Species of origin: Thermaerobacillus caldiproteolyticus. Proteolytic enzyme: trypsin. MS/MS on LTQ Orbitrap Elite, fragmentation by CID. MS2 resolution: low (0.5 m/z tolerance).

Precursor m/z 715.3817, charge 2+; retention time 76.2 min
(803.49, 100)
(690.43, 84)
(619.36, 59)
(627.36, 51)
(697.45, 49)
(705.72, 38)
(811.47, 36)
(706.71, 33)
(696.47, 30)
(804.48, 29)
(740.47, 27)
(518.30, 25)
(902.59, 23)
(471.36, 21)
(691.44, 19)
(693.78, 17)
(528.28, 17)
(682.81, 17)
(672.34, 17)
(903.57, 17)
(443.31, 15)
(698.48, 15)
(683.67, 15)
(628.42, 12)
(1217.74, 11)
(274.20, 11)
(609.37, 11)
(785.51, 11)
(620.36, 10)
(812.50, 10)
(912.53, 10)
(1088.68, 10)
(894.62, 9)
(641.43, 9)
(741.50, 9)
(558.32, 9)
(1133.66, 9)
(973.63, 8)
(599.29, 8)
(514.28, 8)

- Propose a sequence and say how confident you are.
  1. VLEDAVLATEDVR (prob. 99%)

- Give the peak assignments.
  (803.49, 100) y(7)
(690.43, 84) y(6)
(619.36, 59) y(5)
(627.36, 51) b(6)
(697.45, 49) none
(705.72, 38) none
(811.47, 36) b(8)
(706.71, 33) none
(696.47, 30) none
(804.48, 29) y(7) isotope
(740.47, 27) b(7)
(518.30, 25) y(4)
(902.59, 23) y(8)
(471.36, 21) none
(691.44, 19) y(6) isotope
(693.78, 17) none
(528.28, 17) b(5)
(682.81, 17) none
(672.34, 17) y(6)-H2O
(903.57, 17) y(8) isotope
(443.31, 15) none
(698.48, 15) none
(683.67, 15) none
(628.42, 12) b(6) isotope
(1217.74, 11) y(11)
(274.20, 11) y(2)
(609.37, 11) b(6)-H2O or y(11)(2+)
(785.51, 11) y(7)-H2O
(620.36, 10) y(5) isotope
(812.50, 10) b(8) isotope
(912.53, 10) b(9)
(1088.68, 10) y(10)
(894.62, 9) b(9)-H2O
(641.43, 9) none
(741.50, 9) b(7) isotope
(558.32, 9) none
(1133.66, 9) none
(973.63, 8) y(9)
(599.29, 8) none
(514.28, 8) none

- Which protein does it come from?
  Penicillin-binding protein 1A (HNR31_001846, A0A7V9Z6S8), residues 106 to 118.

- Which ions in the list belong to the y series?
  y2, y4, y5, y6, y7, y8, y9, y10 and y11.

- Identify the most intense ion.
  mz=803.49; ion=y(7); description=the last 7 residues (LATEDVR), charge 1+